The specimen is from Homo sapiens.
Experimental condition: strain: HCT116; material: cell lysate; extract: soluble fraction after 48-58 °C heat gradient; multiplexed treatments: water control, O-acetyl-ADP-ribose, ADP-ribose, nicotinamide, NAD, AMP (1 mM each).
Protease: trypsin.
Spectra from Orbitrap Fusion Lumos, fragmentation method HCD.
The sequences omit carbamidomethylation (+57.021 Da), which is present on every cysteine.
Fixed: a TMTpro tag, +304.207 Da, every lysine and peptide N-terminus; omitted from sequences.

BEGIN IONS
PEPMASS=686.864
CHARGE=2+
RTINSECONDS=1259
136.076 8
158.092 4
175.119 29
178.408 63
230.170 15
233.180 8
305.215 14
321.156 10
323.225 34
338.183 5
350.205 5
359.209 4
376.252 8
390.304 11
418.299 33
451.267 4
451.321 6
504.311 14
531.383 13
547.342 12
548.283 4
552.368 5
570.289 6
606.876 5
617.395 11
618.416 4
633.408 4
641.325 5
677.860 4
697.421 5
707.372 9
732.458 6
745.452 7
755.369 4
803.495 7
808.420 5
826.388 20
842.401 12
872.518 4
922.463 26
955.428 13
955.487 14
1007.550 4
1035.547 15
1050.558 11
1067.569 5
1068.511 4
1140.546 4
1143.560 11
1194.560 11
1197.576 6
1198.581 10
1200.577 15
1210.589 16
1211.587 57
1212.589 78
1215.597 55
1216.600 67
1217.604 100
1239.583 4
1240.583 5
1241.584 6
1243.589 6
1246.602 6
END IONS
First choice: LECTNLYR
Probability: 99%
PTMs: only the fixed ones; Molecular formula: C53[13C]7H98N14[15N]2O18S; Matched intensity: 24%; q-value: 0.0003; Protein: Microtubule-actin cross-linking factor 1, isoforms 1/2/3/4/5 (MACF1, Q9UPN3); Residues: 521-528; Protein's organism: Homo sapiens; Observed mass: 1371.713 Da; Stretches of unproven order: none
Assignments:
mz,ion
175.119,y1+ +R
338.183,y2+ +Y
451.267,y3+ +L
826.388,y6+ +CTN
955.428,y7+ +E
418.299,b1+ +L
547.342,b2+ +E
707.372,b3+ +C
808.420,b4+ +T
922.463,b5+ +N
1035.547,b6+ +L
158.092,y1-NH3+
321.156,y2-NH3+
548.283,y4-NH3+
390.304,a1+
1007.550,a6+
677.860,p-H2O++
136.076,immonium Y
305.215,whole tag